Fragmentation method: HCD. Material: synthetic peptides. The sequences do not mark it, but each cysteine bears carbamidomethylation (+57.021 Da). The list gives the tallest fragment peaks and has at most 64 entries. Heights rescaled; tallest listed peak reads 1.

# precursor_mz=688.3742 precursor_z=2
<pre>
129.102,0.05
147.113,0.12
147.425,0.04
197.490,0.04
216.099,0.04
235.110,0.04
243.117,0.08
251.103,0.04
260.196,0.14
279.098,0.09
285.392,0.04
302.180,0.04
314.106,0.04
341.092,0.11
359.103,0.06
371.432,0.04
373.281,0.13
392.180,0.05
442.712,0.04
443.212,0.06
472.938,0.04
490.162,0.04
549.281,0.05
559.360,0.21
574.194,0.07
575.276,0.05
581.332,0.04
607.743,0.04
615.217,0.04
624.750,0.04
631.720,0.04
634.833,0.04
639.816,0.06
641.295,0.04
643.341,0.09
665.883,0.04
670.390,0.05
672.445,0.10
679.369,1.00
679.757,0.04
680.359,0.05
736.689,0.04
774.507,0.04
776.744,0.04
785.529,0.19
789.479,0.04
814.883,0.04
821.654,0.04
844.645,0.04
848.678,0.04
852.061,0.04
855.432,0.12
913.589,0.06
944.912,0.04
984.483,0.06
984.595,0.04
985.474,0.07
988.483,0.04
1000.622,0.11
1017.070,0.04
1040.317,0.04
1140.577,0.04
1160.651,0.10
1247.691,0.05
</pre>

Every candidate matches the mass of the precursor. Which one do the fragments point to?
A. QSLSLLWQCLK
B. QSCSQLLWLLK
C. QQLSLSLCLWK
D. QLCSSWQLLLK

Candidate B. Compare the matched b and y ions: 5 for A, 11 for B, 2 for C and 4 for D.

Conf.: 99%
What each peak is: 679.37 = precursor-H2O^2+ | 559.36 = y4 | 785.53 = y6 | 260.20 = y2 | 373.28 = y3 | 147.11 = y1 | 1000.62 = y8 | 672.45 = y5 | 1160.65 = y9 | 574.19 = b5-NH3 | 913.59 = y7 | 359.10 = b3-NH3 | 1247.69 = y10 | 129.10 = y1-H2O | 216.10 = b2